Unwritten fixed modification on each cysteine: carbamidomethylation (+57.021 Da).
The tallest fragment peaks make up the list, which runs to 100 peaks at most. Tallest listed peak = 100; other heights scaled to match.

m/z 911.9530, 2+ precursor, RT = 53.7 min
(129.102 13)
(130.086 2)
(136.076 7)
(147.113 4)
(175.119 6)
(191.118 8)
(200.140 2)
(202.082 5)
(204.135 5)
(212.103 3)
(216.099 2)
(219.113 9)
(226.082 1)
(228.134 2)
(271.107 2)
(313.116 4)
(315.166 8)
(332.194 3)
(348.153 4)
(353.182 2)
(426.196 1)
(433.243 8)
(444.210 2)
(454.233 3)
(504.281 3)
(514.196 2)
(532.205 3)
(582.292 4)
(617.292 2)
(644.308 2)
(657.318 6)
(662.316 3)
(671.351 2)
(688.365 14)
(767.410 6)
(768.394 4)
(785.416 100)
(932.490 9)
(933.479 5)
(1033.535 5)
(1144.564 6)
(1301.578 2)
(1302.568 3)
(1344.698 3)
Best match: FAESNLQTFPPSATQGK - 99%
PTMs: none
Monoisotopic mass: 1821.8897 Da
Error: +0.9 ppm
Cleavages seen: 12 of 16
Measured neutral mass: 1821.891 Da
Order taken from the database: F1-A2, S4-L6, P11-S12
Interpreted peaks:
- 129.102: y1-H2O
- 130.086: y1-NH3
- 147.113: y1
- 191.118: a2
- 200.140: internal-NL-CO
- 202.082: internal-SN
- 204.135: y2
- 219.113: b2
- 228.134: internal-NL
- 315.166: y3-NH3
- 332.194: y3
- 348.153: b3
- 353.182: internal-PPSA
- 433.243: y4
- 444.210: internal-ESNL
- 454.233: internal-PPSAT
- 504.281: y5
- 532.205: b5-NH3
- 582.292: internal-PPSATQ
- 644.308: b6-H2O
- 662.316: b6
- 688.365: y7
- 767.410: y8-H2O
- 768.394: y8-NH3
- 785.416: y8
- 932.490: y9
- 1033.535: y10
- 1144.564: y11-NH3

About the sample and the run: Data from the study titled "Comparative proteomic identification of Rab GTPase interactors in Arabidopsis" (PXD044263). Organism of origin: Arabidopsis thaliana. Experimental condition: strain: Col-0; material: roots; treatment: naphthyl acetic acid; dose: 5 µM; time: 3 days after treatment (17 days growth); medium: 0.3x Murashige and Skoog, 1% sucrose, liquid; extract: anti-GFP co-immunoprecipitation of crosslinked microsomes. The sample was digested using trypsin. The instrument was Q Exactive.